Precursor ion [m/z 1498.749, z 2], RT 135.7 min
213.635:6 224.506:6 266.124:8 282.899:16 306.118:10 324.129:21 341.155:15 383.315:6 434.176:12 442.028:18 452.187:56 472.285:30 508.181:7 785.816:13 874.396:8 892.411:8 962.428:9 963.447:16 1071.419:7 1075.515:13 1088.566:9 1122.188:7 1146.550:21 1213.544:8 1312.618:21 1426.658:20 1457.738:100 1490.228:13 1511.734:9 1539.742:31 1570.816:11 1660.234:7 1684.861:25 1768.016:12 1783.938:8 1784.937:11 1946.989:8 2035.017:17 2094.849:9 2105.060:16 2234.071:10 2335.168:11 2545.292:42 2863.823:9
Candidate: ADHQPLTEASYVNIPTIALC[+57.0215]NTDSPLR (very high, 99%)
Formula: C129H206N36O44S
Matched intensity: 78%
Backbone bonds with an ion: 14 of 26
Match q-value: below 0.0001
Protein match: Small ribosomal subunit protein uS2 (rpsa, Q4QY71)
Position in protein: 129-155
Protein's organism: Sparus aurata
Residues the ladder does not order: A1-H3, P5-L6, T7-E8, P15-I17, C20-D23, S24-R27
Interpreted peaks:
213.635 6 ?
224.506 6 ?
266.124 8 int(HQ)
282.899 16 ?
306.118 10 b3-18
324.129 21 b3
341.155 15 ?
383.315 6 ?
434.176 12 b4-18
442.028 18 ?
452.187 56 b4
472.285 30 y4
508.181 7 ?
785.816 13 ?
874.396 8 b8-18
892.411 8 b8
962.428 9 y8
963.447 16 b9
1071.419 7 ?
1075.515 13 y9
1088.566 9 ?
1122.188 7 ?
1146.550 21 y10
1213.544 8 b11
1312.618 21 b12
1426.658 20 b13
1457.738 100 y13
1490.228 13 parent-17^2
1511.734 9 a14
1539.742 31 b14
1570.816 11 y14
1660.234 7 ?
1684.861 25 y15
1768.016 12 ?
1783.938 8 y16
1784.937 11 y16+i
1946.989 8 y17
2035.017 17 b19
2094.849 9 ?
2105.060 16 y19
2234.071 10 ?
2335.168 11 y21
2545.292 42 y23
2863.823 9 ?

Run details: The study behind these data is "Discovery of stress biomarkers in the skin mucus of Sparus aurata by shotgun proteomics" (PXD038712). Sample source (organism): Sparus aurata. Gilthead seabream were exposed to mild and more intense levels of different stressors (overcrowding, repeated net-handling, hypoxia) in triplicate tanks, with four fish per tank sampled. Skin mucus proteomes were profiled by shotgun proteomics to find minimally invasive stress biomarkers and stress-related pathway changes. Recorded for this sample: material: skin mucus; treatment: hypoxia. The proteins were cleaved with trypsin. The mass spectrometer used for acquisition was Q Exactive.